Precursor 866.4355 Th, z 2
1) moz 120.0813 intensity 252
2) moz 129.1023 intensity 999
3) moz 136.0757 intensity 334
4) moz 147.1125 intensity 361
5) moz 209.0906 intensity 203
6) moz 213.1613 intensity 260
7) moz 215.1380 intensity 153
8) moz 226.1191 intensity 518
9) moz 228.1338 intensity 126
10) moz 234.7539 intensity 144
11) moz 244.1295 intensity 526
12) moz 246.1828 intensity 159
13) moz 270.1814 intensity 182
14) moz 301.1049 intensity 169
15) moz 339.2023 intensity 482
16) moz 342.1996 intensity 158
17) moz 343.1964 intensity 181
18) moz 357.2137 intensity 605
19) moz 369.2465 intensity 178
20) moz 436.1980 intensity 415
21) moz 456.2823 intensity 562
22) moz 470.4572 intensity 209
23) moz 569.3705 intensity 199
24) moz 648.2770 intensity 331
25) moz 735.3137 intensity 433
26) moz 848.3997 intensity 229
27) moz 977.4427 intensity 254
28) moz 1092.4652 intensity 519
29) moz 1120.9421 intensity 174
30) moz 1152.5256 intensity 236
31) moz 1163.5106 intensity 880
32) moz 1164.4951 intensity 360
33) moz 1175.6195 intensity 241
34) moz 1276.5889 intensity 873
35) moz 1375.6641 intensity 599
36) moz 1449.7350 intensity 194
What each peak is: 436.20 y3, 648.28 y5, 735.31 y6, 848.40 y7, 977.44 y8, 1092.47 y9, 1163.51 y10, 1276.59 y11, 1375.66 y12, 244.13 b2, 357.21 b3, 456.28 b4, 569.37 b5, 226.12 b2-H2O, 339.20 b3-H2O, 213.16 internal IV
Sequence: DKIVLADEISPDTC[+57.0215]R, almost certain, 99%
Chemical formula: C72H122N20O27S
Theoretical neutral mass: 1730.8509 Da
Precursor mass error: +3.2 ppm
Explained intensity: 61%
Residues whose order the peaks leave open: D1-K2, P11-D12, T13-R15

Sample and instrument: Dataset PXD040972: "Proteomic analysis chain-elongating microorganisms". For digestion, trypsin was used. Fragmentation was carried out by HCD, with Q Exactive as the instrument.